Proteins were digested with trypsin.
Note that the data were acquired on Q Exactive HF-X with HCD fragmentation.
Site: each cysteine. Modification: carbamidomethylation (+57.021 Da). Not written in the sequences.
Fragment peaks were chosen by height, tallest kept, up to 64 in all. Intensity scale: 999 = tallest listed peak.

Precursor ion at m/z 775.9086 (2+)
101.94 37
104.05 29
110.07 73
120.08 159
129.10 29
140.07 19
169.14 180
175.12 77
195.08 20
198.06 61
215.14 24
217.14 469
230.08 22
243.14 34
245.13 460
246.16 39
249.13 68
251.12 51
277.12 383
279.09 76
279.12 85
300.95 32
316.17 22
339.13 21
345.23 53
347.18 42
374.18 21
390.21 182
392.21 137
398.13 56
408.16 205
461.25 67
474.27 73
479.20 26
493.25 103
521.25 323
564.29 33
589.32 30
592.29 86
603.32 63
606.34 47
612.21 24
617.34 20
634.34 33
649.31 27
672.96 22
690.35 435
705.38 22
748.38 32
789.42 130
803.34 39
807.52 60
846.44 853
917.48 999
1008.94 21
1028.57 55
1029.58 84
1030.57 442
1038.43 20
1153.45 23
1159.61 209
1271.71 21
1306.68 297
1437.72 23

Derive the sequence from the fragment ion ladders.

The precursor has m/z 775.9086 and charge 2+, which gives a neutral mass of 1549.803 Da.

The y series is read from the C-terminus and starts from water plus a proton (19.018):
y1 175.12: +156.10 = R
y2 246.16: +71.04 = A
y3 345.23: +99.07 = V
y4 474.27: +129.04 = E
y5 603.32: +129.05 = E
y6 690.35: +87.03 = S
y7 789.42: +99.07 = V
y8 846.44: +57.02 = G
y9 917.48: +71.04 = A
y10 1030.57: +113.09 = L/I
y11 1159.61: +129.04 = E
y12 1306.68: +147.07 = F
y13 1437.72: +131.04 = M
What remains between the final y ion and the whole peptide (MH+)? 113.09 = L/I

In the b series, reading runs from the N-terminus and begins at a proton (1.007):
b2 245.13: +244.12 = a gap that could be F + P, or L/I + M
b3 392.21: +147.08 = F
b4 521.25: +129.04 = E
b5 634.34: +113.09 = L/I
b6 705.38: +71.04 = A

It matches IMFEIAGVSEEVAR, which is 1549.781 Da by calculation. The ladders do not distinguish L from I.

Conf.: very strong
Fragment assignments:
ion	m/z
y1 +R	175.12
y2 +A	246.16
y3 +V	345.23
y4 +E	474.27
y5 +E	603.32
y6 +S	690.35
y7 +V	789.42
y8 +G	846.44
y9 +A	917.48
y10 +I	1030.57
y11 +E	1159.61
y12 +F	1306.68
y13 +M	1437.72
b2 +IM	245.13
b3 +F	392.21
b4 +E	521.25
b5 +I	634.34
b6 +A	705.38
a2	217.14
a4	493.25
a5	606.34
internal EI-CO	215.14
internal EI	243.14
internal FE-CO	249.13
internal MF-CO	251.12
internal FE	277.12
internal MF	279.12
internal FEI	390.21
internal MFE	408.16
internal FEIA	461.25
immonium M	104.05
immonium F	120.08